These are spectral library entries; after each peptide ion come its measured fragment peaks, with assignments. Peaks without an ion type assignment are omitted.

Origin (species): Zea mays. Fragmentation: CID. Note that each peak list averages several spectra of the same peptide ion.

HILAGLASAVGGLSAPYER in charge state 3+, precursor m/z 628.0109
364.23, 6 "b3" | 373.22, 12 "b8-18(2+)" | 408.73, 13 "b9-18(2+)" |
435.26, 7 "b4" | 467.27, 5 "b10(2+)" | 492.29, 26 "b5" |
547.24, 13 "y4-17" | 564.27, 42 "y4" | 577.38, 9 "a6" |
605.37, 40 "b6" | 635.31, 35 "y5" | 648.41, 7 "a7" |
676.40, 32 "b7" | 704.32, 3 "y6-18" | 722.34, 72 "y6" |
745.42, 43 "b8-18" | 763.43, 26 "b8" | 806.48, 6 "a9" |
834.47, 34 "b9" | 835.42, 12 "y7" | 892.44, 38 "y8" |
933.54, 9 "b10" | 949.46, 100 "y9" | 1047.58, 15 "b12" |
1048.53, 18 "y10"
Posterior probability: 99%

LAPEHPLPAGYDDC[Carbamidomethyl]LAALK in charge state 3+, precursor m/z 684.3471
331.23, 8 "y3" | 402.26, 12 "y4" | 515.35, 11 "y5" |
534.75, 9 "y9(2+)" | 548.27, 13 "b5" | 622.96, 16 "y17(3+)" |
647.30, 57 "y12(2+)" | 675.38, 18 "y6" | 730.41, 9 "a7" |
752.37, 8 "y14(2+)" | 758.41, 38 "b7" | 768.83, 8 "b14(2+)" |
790.40, 33 "y7" | 820.90, 9 "y15(2+)" | 905.43, 55 "y8" |
926.50, 12 "b9" | 933.94, 100 "y17(2+)" | 969.46, 22 "y18(2+)" |
983.52, 21 "b10" | 1068.49, 9 "y9" | 1125.51, 18 "y10" |
1196.55, 7 "y11" | 1293.60, 11 "y12"
Posterior probability: 99%

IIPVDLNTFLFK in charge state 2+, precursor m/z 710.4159
294.18, 4 "y2" | 538.31, 2 "b5" | 539.27, 5 "internal PVDLN" |
554.34, 2 "y4" | 588.82, 3 "y10-17(2+)" | 597.32, 100 "y10(2+)" |
640.33, 3 "internal PVDLNT" | 653.86, 2 "y11(2+)" | 655.37, 4 "y5" |
769.41, 15 "y6" | 864.48, 2 "y7-18" | 882.49, 5 "y7" |
997.52, 31 "y8" | 1096.58, 16 "y9" | 1175.62, 2 "y10-18" |
1193.64, 16 "y10"
Posterior probability: 99%